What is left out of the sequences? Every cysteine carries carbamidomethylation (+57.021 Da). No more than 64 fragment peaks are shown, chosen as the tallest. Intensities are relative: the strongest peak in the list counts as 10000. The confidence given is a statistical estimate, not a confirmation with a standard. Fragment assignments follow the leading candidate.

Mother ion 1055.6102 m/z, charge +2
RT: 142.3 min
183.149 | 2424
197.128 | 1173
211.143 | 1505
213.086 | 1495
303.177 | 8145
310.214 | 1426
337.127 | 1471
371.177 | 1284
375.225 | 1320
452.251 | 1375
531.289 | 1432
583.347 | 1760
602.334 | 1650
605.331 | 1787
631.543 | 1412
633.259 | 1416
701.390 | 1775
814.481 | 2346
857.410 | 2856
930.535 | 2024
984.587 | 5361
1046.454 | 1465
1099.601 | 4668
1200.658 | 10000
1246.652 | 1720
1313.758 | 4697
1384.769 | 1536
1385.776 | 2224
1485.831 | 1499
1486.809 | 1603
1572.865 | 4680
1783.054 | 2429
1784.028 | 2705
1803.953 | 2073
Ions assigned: 303.177 y3 | 531.289 y5 | 602.334 y6 | 701.390 y7 | 814.481 y8 | 984.587 y10 | 1099.601 y11 | 1200.658 y12 | 1313.758 y13 | 1384.769 y14 | 1485.831 y15 | 1572.865 y16 | 197.128 b2-H2O | 310.214 b3-H2O | 183.149 int IP-CO | 211.143 int IP | 583.347 int PLSTAI | 1385.776 y14 13C
Proposed peptide: LTIPLSTAITDGIIVALDGAR
Probability: 0.99
Chemical formula: C94H164N24O30 | Calculated monoisotopic mass: 2109.2045 Da | Precursor error: +0.6 ppm | Share of listed intensity explained: 67% | Bond coverage: 12 of 20 | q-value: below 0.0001

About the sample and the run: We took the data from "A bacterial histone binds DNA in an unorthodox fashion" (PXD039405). Experimental condition: organism: Bdellovibrio bacteriovorus; material: cells; extract: whole cell extract; method: Q Exactive, HCD, 120 min gradient. The digestion used trypsin. Fragmentation | HCD.